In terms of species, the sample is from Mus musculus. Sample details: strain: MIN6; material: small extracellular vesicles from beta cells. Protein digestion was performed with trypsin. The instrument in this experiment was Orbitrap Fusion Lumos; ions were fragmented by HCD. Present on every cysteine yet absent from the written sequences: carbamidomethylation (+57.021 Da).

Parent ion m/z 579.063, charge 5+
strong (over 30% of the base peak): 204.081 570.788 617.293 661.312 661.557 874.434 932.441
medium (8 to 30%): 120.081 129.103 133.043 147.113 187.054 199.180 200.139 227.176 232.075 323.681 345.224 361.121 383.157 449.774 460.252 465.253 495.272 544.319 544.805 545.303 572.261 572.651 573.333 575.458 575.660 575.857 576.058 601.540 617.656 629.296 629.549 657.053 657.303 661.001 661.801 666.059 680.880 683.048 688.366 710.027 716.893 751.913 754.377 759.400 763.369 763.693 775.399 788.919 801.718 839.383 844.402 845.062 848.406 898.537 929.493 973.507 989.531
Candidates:
1. CAEENCFMHHTEKEVTLEDRLDK (probable)
Mods: only the fixed ones | Monoisotopic mass: 2890.2684 Da | Share of listed intensity explained: 27% | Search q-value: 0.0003 | Source protein: Complement C3 (C3, Q2UVX4) | Protein positions: 1511-1533 | Organism: Bos taurus
Peak annotations: y1 147.113, y5++ 323.681, y6 775.399, y8 989.531, y8++ 495.272, y9++ 544.805, y16+++ 661.001, y17+++ 710.027, y18+++ 763.369, y20+++ 844.402, b2 232.075, b3 361.121, y1-H2O 129.103, a1 133.043, a2 204.081, prec-H2O^5 575.458, prec-NH3^5 575.660, F immonium 120.081, prec-NH3^5 iso1 575.857, prec-NH3^5 iso2 576.058